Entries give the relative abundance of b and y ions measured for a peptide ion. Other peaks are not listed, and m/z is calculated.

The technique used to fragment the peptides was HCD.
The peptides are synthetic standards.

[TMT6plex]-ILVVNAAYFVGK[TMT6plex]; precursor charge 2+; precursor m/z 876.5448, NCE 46
343.254 99% "b1", 376.276 15% "y1",
433.297 32% "y2", 456.338 100% "b2",
532.366 13% "y3", 555.407 55% "b3",
654.475 20% "b4", 679.434 10% "y4",
768.518 22% "b5", 839.555 12% "b6",
842.497 6% "y5", 910.592 9% "b7",
913.534 3% "y6", 984.572 1% "y7",
1073.656 1% "b8"

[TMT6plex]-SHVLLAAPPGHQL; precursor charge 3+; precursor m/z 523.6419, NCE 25
132.102 3% "y1", 227.634 2% "b2(2+)",
260.160 2% "y2", 277.168 21% "b3(2+)",
324.677 32% "y6(2+)", 333.710 65% "b4(2+)",
360.195 6% "y7(2+)", 390.252 69% "b5(2+)",
425.771 93% "b6(2+)", 454.261 14% "b2",
461.290 33% "b7(2+)", 509.816 2% "b8(2+)",
551.294 15% "y5", 553.330 24% "b3",
648.346 100% "y6", 666.414 17% "b4",
719.383 18% "y7", 779.498 4% "b5",
790.421 17% "y8", 850.535 6% "b6",
903.505 7% "y9", 921.572 11% "b7"

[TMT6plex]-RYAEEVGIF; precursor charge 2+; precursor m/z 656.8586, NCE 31
166.086 14% "y1", 279.170 5% "y2",
375.211 6% "b4(2+)", 386.271 2% "b1",
439.732 30% "b5(2+)", 489.266 14% "b6(2+)",
517.777 100% "b7(2+)", 574.319 50% "b8(2+)",
620.372 1% "b3", 749.414 4% "b4",
878.457 16% "b5", 977.525 8% "b6",
1034.547 53% "b7", 1147.631 7% "b8"

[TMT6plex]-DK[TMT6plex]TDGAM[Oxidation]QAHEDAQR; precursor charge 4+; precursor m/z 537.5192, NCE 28
175.119 34% "y1", 303.178 5% "y2",
345.197 8% "b1", 351.731 3% "b2(2+)",
374.215 40% "y3", 378.175 51% "y6(2+)",
402.255 3% "b3(2+)", 413.694 11% "y7(2+)",
459.768 40% "b4(2+)", 477.723 3% "y8(2+)",
488.279 29% "b5(2+)", 489.242 43% "y4",
510.598 7% "b10(3+)", 523.798 100% "b6(2+)",
553.612 7% "b11(3+)", 591.954 13% "b12(3+)",
597.315 42% "b7(2+)", 615.633 5% "b13(3+)",
618.284 80% "y5", 658.319 9% "b14(3+)",
661.345 38% "b8(2+)", 696.863 26% "b9(2+)",
755.343 74% "y6", 826.380 25% "y7",
954.439 6% "y8", 1046.588 3% "b6"

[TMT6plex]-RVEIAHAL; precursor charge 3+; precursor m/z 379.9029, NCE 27
132.102 13% "y1", 193.639 1% "b1(2+)",
203.139 16% "y2", 307.695 6% "b3(2+)",
340.198 1% "y3", 364.237 6% "b4(2+)",
399.755 82% "b5(2+)", 411.235 1% "y4",
468.285 100% "b6(2+)", 503.803 13% "b7(2+)",
614.382 1% "b3", 727.466 2% "b4",
798.503 13% "b5"

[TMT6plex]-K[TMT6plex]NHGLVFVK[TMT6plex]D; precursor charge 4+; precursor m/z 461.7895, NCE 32
134.045 2% "y1", 280.181 16% "b3(3+)",
299.189 51% "b4(3+)", 336.883 27% "b5(3+)",
351.239 7% "b2(2+)", 369.906 12% "b6(3+)",
419.769 11% "b3(2+)", 448.279 95% "b4(2+)",
491.303 87% "y2", 504.821 100% "b5(2+)",
554.356 78% "b6(2+)", 571.038 2% "b9(3+)",
590.371 30% "y3", 627.890 22% "b7(2+)",
737.440 22% "y4", 836.508 3% "y5"